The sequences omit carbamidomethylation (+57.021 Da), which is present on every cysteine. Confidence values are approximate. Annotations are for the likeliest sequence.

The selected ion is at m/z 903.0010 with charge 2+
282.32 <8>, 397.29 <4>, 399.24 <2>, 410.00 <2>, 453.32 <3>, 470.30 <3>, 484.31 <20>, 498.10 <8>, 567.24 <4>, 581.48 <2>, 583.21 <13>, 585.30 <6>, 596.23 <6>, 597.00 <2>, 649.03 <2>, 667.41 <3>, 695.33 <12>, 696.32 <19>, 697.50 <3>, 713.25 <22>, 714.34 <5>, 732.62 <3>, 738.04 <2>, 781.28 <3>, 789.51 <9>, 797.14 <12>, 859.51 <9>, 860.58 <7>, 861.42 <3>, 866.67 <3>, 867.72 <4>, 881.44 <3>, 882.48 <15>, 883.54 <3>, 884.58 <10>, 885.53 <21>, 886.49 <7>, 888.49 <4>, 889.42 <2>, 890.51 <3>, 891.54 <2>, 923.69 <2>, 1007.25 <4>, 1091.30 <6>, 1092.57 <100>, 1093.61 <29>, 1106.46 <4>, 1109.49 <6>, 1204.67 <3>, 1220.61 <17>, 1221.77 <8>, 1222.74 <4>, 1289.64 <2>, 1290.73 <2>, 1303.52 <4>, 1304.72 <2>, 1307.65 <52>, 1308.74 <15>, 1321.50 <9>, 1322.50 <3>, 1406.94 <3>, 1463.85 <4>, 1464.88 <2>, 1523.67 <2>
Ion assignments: 397.29 (y_3 +DTR[Label:13C(6)]), 484.31 (y_4 +S), 583.21 (y_5 +V), 882.48 (y_7 +WL), 1092.57 (y_9 +PI), 1220.61 (y_10 +Q), 1307.65 (y_11 +S), 1463.85 (y_13 +GV), 797.14 (y_14^2 +E), 399.24 (b_4), 498.10 (b_5 +V), 585.30 (b_6 +S), 713.25 (b_7 +Q), 1109.49 (b_10 +PIW), 1321.50 (b_12 +LV), 1523.67 (b_14 +SD), 1289.64 (y_11-H2O), 1290.73 (y_11-NH3), 567.24 (b_6-H2O), 695.33 (b_7-H2O), 1204.67 (b_11-H2O), 470.30 (a_5), 696.32 (y_6 or b_7-NH3), 714.34 (b_7 isotope), 883.54 (y_7 isotope), 1093.61 (y_9 isotope), 1221.77 (y_10 isotope), 1308.74 (y_11 isotope), 1322.50 (b_12 isotope), 1464.88 (y_13 isotope)
Suggested sequence: IVEGVSQPIWLVSDTR[Label:13C(6)]
ID confidence: near certain, 99%
Monoisotopic mass: 1803.9826 Da; Mass error: +2.7 ppm; Bond coverage: 12 of 15; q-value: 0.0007; Taxon: Mus musculus; Order not fixed by the main ion series: I1-V2, P8-I9, T15-R16

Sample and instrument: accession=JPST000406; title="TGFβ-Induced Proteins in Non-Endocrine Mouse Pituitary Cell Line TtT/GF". The sample material stems from Mus musculus. Experimental condition: strain: TtT/GF; material: cultured cells; silac mix: vehicle (light) and SB431542 TGFβ receptor I inhibitor (heavy); fraction: fraction 3. Cleavage enzyme: trypsin. The experiment used LTQ Orbitrap as its mass spectrometer. Fragment masses are of low resolution, good to about 0.5 m/z.